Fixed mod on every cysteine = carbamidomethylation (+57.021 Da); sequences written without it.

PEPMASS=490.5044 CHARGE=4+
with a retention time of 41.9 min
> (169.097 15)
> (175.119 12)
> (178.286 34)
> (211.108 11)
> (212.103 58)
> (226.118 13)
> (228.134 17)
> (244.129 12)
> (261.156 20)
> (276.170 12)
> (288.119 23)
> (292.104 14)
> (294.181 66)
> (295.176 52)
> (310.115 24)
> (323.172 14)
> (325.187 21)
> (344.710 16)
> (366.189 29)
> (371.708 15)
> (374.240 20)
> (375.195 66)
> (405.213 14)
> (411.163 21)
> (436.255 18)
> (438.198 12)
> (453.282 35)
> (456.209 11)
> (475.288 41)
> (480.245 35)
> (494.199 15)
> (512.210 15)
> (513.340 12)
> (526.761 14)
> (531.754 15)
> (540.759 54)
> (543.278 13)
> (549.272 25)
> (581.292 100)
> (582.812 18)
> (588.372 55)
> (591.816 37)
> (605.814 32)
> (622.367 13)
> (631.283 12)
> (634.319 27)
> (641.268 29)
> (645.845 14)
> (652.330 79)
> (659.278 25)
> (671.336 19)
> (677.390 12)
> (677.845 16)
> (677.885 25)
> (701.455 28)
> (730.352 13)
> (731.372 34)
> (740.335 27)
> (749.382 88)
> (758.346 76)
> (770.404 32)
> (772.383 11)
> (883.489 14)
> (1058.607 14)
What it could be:
1. GDHTTFVKPNIPATGEFK (high, 99%)
Modified residues: none
Theoretical neutral mass: 1957.9898 Da
Share of listed intensity explained: 63%
Backbone bonds with an ion: 11 of 17
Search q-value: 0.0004
Protein: Hydrogenase-2 large chain (hybC, P0ACE1)
Species: Escherichia coli
Identified fragments:
> (169.097 15) internal PA
> (175.119 12) ?
> (178.286 34) ?
> (211.108 11) ?
> (212.103 58) internal PN
> (226.118 13) ?
> (228.134 17) internal NI
> (244.129 12) ?
> (261.156 20) ?
> (276.170 12) y2-H2O
> (288.119 23) internal TGE
> (292.104 14) b3-H2O
> (294.181 66) y2
> (295.176 52) ?
> (310.115 24) b3
> (323.172 14) ?
> (325.187 21) internal PNI
> (344.710 16) ?
> (366.189 29) y7-H2O²⁺
> (371.708 15) ?
> (374.240 20) ?
> (375.195 66) y7²⁺
> (405.213 14) y3-H2O
> (411.163 21) b4
> (436.255 18) ?
> (438.198 12) ?
> (453.282 35) internal KPNI
> (456.209 11) internal PATGE
> (475.288 41) ?
> (480.245 35) y4
> (494.199 15) b5-H2O
> (512.210 15) b5
> (513.340 12) ?
> (526.761 14) ?
> (531.754 15) ?
> (540.759 54) b10-NH3²⁺
> (543.278 13) ?
> (549.272 25) b10²⁺
> (581.292 100) y5
> (582.812 18) ?
> (588.372 55) ?
> (591.816 37) ?
> (605.814 32) b11²⁺
> (622.367 13) ?
> (631.283 12) a6
> (634.319 27) y6-H2O
> (641.268 29) b6-H2O
> (645.845 14) ?
> (652.330 79) y6
> (659.278 25) b6
> (671.336 19) ?
> (677.390 12) ?
> (677.845 16) ?
> (677.885 25) ?
> (701.455 28) ?
> (730.352 13) a7
> (731.372 34) y7-H2O
> (740.335 27) b7-H2O
> (749.382 88) y7
> (758.346 76) b7
> (770.404 32) ?
> (772.383 11) ?
> (883.489 14) ?
> (1058.607 14) ?

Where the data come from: The sample was prepared from Escherichia coli. The digest was prepared with trypsin. Acquisition instrument: Orbitrap Fusion Lumos.